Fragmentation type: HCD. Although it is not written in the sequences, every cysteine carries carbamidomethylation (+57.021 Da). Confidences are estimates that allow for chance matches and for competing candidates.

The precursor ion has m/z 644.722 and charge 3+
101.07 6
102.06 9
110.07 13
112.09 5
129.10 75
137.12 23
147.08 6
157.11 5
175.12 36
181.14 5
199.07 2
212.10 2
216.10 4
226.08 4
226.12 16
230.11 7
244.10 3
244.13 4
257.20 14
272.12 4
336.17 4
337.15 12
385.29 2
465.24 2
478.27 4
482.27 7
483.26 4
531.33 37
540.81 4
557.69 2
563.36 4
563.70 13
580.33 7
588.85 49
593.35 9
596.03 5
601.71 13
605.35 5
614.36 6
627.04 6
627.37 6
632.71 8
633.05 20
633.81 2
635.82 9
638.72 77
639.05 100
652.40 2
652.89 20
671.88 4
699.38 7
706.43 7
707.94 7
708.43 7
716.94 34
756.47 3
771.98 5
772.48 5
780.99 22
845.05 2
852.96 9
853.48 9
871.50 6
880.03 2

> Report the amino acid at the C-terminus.
Residue: arginine (R).

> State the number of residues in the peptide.
A total of 15 residues.

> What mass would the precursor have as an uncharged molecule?
Neutral mass = 3 × (m/z − 1.00728) = 1931.144 Da.

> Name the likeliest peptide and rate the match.
ENKKKKN[Deamidated]NIKLYVRR (confidence 0.98)

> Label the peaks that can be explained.
102.06 (a1), 112.09 (immonium R-NH3), 157.11 (y1-H2O), 175.12 (y1), 216.10 (a2), 226.08 (b2-H2O), 244.10 (b2), 244.13 (internal KN[Deamidated]), 257.20 (internal KK), 385.29 (internal KKK), 482.27 (b4-H2O), 483.26 (b4-NH3), 531.33 (y8^2), 540.81 (b9-H2O^2), 563.70 (y13^3), 580.33 (y9-NH3^2), 588.85 (y9^2), 593.35 (y4), 601.71 (y14^3), 605.35 (b10-NH3^2), 638.72 (parent-H2O^3), 639.05 (parent-NH3^3), 652.89 (y10^2), 706.43 (y5), 708.43 (y11-NH3^2), 716.94 (y11^2), 756.47 (b6), 772.48 (y12-NH3^2), 780.99 (y12^2), 871.50 (b7)